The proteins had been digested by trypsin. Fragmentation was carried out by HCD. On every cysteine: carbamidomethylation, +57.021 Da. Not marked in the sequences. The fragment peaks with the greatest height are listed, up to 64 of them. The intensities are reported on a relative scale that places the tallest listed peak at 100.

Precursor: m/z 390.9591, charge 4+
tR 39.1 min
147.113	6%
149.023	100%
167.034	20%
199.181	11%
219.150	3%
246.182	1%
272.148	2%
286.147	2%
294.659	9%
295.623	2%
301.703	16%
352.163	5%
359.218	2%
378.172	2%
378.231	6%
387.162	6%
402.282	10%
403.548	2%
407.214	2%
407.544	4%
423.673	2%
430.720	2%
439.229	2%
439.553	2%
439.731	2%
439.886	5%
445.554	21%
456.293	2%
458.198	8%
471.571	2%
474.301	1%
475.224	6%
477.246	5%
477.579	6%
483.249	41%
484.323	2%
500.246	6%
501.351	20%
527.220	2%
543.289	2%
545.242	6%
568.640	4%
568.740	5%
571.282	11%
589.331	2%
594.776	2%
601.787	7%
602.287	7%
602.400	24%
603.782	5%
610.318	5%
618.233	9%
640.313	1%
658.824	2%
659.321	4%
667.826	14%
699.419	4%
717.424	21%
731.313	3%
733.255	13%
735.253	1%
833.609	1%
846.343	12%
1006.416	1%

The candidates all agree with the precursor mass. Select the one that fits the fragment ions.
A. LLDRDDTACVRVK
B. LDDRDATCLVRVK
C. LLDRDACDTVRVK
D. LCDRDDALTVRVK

C fits best.

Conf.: 99%
Assignments:
ion	m/z
y1	147.11
a2	199.18
y2	246.18
y5^2	301.70
y6^2	359.22
DRD internal	387.16
y3	402.28
y10^3	407.21
y7-17^2	430.72
y7^2	439.23
y11^3	445.55
TVRV internal	456.29
DRDA internal	458.20
y12^3	483.25
y4-17	484.32
LDRD internal	500.25
y4	501.35
y5	602.40
y10^2	610.32
y11-18^2	658.82
y11-17^2	659.32
y11^2	667.83
y6-18	699.42
y6	717.42